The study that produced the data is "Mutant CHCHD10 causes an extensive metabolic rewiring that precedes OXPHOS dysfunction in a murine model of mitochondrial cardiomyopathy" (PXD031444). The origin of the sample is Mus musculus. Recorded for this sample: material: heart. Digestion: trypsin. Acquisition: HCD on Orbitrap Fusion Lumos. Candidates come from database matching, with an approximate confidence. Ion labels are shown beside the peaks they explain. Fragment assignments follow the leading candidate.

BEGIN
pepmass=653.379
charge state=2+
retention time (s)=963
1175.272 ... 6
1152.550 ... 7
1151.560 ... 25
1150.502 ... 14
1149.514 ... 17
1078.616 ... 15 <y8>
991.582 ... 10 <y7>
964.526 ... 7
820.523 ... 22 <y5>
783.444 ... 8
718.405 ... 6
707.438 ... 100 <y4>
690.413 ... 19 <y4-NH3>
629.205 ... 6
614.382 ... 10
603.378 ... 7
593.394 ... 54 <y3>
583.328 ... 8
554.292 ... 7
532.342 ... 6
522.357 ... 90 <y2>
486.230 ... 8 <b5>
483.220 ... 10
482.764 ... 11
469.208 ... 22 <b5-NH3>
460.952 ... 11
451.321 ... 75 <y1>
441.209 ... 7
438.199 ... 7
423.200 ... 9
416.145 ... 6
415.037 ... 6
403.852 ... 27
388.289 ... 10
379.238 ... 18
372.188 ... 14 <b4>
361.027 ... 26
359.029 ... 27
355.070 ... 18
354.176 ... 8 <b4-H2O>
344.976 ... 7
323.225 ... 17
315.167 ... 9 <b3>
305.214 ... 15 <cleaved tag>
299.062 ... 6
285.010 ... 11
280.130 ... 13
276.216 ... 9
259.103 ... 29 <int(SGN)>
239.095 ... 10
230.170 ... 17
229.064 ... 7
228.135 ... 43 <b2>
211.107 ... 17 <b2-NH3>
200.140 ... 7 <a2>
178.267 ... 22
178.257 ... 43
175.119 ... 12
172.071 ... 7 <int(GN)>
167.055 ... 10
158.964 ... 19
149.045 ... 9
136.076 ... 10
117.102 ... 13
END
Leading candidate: VQSGNINAAK(tmtpro)
Confidence: 99%
Chemical formula: C49[13C]7H97N15[15N]2O18
Bonds covered: 8 of 9
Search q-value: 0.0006
Order not fixed by the main ion series: V1-Q2